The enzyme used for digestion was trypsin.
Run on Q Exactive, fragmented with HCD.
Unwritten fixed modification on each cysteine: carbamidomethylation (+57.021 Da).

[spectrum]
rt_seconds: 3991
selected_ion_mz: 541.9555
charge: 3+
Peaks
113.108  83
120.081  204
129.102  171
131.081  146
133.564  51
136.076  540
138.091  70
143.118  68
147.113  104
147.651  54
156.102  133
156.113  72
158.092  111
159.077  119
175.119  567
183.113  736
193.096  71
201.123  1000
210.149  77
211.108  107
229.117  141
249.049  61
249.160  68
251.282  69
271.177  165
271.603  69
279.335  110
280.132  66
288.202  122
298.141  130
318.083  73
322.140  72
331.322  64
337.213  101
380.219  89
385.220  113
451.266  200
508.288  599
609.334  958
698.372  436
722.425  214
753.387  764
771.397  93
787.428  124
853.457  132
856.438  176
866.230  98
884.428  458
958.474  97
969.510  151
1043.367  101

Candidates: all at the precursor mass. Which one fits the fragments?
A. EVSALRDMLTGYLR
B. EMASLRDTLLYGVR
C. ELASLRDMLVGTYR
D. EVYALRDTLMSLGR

Answer: A (EVSALRDMLTGYLR).

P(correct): 99%
Fragment annotation: 175.119 -> y1, 288.202 -> y2, 451.266 -> y3, 508.288 -> y4, 609.334 -> y5, 853.457 -> y7, 698.372 -> y12^2+, 229.117 -> b2, 771.397 -> b7, 158.092 -> y1-NH3, 271.177 -> y2-NH3, 211.108 -> b2-H2O, 298.141 -> b3-H2O, 753.387 -> b7-H2O, 884.428 -> b8-H2O, 201.123 -> a2, 131.081 -> internal SA-CO, 159.077 -> internal SA, 322.140 -> internal TGY, 385.220 -> internal LRD, 136.076 -> Y immonium